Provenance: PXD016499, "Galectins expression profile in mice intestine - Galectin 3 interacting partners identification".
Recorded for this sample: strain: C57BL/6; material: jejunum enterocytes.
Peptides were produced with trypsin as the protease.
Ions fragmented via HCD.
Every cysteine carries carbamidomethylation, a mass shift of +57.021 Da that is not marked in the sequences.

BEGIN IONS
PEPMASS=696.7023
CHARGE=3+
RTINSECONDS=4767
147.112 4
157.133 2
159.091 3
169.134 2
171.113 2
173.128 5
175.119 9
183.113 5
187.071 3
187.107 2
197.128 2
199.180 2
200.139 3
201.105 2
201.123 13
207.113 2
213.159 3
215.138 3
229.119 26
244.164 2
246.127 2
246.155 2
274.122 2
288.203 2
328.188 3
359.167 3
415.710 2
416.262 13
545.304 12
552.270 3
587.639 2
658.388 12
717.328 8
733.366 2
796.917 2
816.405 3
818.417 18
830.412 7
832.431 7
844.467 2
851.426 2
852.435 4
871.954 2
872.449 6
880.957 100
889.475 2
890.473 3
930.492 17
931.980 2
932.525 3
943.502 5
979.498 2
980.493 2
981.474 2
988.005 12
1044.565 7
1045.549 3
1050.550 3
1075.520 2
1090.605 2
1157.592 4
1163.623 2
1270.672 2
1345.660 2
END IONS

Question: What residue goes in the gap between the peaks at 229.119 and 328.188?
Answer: The gap is 99.069, which matches valine (V), residue mass 99.068.

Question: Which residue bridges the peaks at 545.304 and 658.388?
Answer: Subtraction gives 113.084, which matches the residue mass of leucine or isoleucine (L/I) (113.084).

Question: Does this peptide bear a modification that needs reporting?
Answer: No modifications to list.

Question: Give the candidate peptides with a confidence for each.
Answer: IDVPANRYDLLCLEGLAR 99%

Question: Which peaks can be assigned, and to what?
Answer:
ion	m/z
internal-VP-CO	169.134
internal-GL	171.113
y1	175.119
internal-EG	187.071
internal-VP	197.128
a2	201.123
b2	229.119
internal-LC-CO	246.127
y2	246.155
internal-LC	274.122
b3	328.188
y4	416.262
y5	545.304
y15(3+)	587.639
y6	658.388
internal-PANRYD	717.328
y13(2+)	796.917
y7	818.417
y14(2+)	832.431
y15-H2O(2+)	871.954
y15-NH3(2+)	872.449
y15(2+)	880.957
y16(2+)	930.492
y17-NH3(2+)	979.498
y17(2+)	988.005
b10	1157.592
b11	1270.672